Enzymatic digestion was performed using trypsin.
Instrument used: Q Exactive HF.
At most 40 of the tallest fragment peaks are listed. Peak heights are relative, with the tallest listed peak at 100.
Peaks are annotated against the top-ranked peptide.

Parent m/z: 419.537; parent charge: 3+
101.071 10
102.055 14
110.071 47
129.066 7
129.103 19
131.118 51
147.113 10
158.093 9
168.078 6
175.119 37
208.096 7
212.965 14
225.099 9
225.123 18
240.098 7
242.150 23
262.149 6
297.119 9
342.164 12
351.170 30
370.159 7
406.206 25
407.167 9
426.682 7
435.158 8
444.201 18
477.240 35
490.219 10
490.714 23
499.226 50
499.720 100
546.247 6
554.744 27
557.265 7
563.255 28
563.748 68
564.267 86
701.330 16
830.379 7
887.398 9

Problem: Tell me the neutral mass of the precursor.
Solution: Evaluating 3 × (m/z − 1.00728) gives 1255.589 Da.

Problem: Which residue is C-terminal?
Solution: It is arginine (R).

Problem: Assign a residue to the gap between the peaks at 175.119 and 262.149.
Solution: Subtraction gives 87.030, which matches the residue mass of serine (S) (87.032).

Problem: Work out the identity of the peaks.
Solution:
  175.119 y1 +R
  262.149 y2 +S
  406.206 y4 +GS
  477.240 y5 +A
  564.267 y6 +S
  701.330 y7 +H
  351.170 y7^2
  830.379 y8 +E
  887.398 y9 +G
  444.201 y9^2
  242.150 b2 +LQ
  158.093 y1-17
  342.164 y7-18^2
  499.226 y10-18^2
  499.720 y10-17^2
  563.255 y11-18^2
  563.748 y11-17^2
  225.123 b2-17
  129.066 int(AG)
  225.099 int(HS)
  101.071 imm Q
  102.055 imm E
  110.071 imm H

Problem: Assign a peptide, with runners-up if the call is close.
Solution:
1. LQQGEHSAGSSR [0.99]